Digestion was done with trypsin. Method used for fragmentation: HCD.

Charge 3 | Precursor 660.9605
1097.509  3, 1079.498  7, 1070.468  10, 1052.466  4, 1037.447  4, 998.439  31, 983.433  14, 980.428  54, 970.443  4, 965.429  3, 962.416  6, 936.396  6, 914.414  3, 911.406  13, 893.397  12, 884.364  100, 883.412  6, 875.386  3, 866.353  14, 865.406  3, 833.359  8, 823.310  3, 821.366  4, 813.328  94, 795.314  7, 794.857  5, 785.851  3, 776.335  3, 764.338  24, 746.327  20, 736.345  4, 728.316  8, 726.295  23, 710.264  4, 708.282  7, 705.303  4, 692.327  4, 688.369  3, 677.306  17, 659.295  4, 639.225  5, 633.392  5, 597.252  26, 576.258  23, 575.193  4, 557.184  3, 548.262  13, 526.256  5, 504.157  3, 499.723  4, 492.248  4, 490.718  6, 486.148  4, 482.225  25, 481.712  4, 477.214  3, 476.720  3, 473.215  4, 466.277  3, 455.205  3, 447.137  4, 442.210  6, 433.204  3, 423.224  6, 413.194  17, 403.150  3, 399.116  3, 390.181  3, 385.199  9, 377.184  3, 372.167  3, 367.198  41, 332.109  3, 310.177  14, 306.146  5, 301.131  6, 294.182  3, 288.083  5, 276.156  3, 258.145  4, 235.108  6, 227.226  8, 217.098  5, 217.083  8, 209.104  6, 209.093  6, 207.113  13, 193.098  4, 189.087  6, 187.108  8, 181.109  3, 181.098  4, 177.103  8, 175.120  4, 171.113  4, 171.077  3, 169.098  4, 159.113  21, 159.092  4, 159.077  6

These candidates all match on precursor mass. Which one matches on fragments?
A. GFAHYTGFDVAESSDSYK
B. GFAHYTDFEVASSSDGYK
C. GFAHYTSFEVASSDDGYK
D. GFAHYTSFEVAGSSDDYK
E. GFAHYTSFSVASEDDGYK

It is E, GFAHYTSFSVASEDDGYK. Compare the matched b and y ions: 5 for A, 8 for B, 11 for C, 8 for D and 18 for E.

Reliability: high, 99%
Annotated peaks:
mz,ion
159.077,internal AS
159.113,internal SV-CO
169.098,internal SV-H2O
171.077,internal TS-H2O
171.113,internal VA
177.103,a2
181.109,internal AH-CO
187.108,internal SV
189.087,internal TS
207.113,internal SF-CO
209.104,internal AH
217.083,internal SE
217.098,internal SF-H2O
235.108,internal SF
258.145,internal SVA
288.083,internal DDG
301.131,internal HY
310.177,y2
332.109,internal SED
367.198,y3
372.167,internal AHY
385.199,a4
403.150,internal ASED
413.194,b4
447.137,internal SEDD
473.215,internal AHYT
482.225,y4
490.718,b9-H2O 2+
499.723,b9 2+
548.262,a5
576.258,b5
597.252,y5
659.295,b6-H2O
677.306,b6
708.282,y6-H2O
726.295,y6
736.345,a7
746.327,b7-H2O
764.338,b7
776.335,y14-NH3 2+
795.314,y7-H2O
813.328,y7
866.353,y8-H2O
883.412,a8
884.364,y8
893.397,b8-H2O
911.406,b8
962.416,y17 2+
965.429,y9-H2O
970.443,a9
980.428,b9-H2O
983.433,y9
998.439,b9
1070.468,y10
1079.498,b10-H2O
1097.509,b10